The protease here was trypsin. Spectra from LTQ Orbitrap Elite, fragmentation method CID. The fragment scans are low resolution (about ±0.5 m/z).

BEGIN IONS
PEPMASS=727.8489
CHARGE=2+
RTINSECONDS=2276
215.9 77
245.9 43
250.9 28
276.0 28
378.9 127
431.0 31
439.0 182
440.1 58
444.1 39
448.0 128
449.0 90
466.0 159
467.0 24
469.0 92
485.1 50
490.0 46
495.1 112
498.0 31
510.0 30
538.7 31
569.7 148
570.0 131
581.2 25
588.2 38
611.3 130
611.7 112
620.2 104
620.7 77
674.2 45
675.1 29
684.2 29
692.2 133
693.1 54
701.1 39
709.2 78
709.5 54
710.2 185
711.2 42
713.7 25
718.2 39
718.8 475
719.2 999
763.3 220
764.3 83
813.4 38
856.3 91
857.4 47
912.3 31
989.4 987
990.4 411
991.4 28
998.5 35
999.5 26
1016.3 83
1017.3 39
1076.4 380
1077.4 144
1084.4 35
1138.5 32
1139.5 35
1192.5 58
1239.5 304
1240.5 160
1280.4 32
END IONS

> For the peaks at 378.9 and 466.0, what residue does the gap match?
The residue matching the gap of 87.1 is serine (S), residue mass 87.0.

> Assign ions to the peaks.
{"b2": 215.9, "y2": 276.0, "b3": 378.9, "y3": 439.0, "y3 M+1": 440.1, "b4-H2O": 448.0, "b4": 466.0, "b4 M+1": 467.0, "y8++": 495.1, "y9++": 538.7, "y10-H2O++": 611.3, "y10++": 620.2, "b6-H2O": 674.2, "y11++": 684.2, "b6": 692.2, "b6 M+1": 693.1, "precursor-H2O++": 719.2, "y6": 763.3, "y6 M+1": 764.3, "y8": 989.4, "y8 M+1": 990.4, "b9": 1016.3, "b9 M+1": 1017.3, "y9": 1076.4, "y9 M+1": 1077.4, "y10": 1239.5, "y10 M+1": 1240.5, "b11": 1280.4}

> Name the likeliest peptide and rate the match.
{"SQYSPEPNIYTR": "very strong, 99%"}

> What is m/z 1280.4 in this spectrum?
m/z 1280.4: b11, the first 11 residues (SQYSPEPNIYT), charge 1+.

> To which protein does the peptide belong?
Palmitoyl-protein thioesterase ABHD10, mitochondrial (A4U53_31035, A0A179BG82, Rhizobium leguminosarum), residues 179 to 190 (shared; other genes: 21).

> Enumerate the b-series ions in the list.
b2, b3, b4, b6, b9 and b11.

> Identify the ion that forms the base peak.
The ion precursor-H2O++ accounts for m/z 719.2: the whole peptide after loss of water.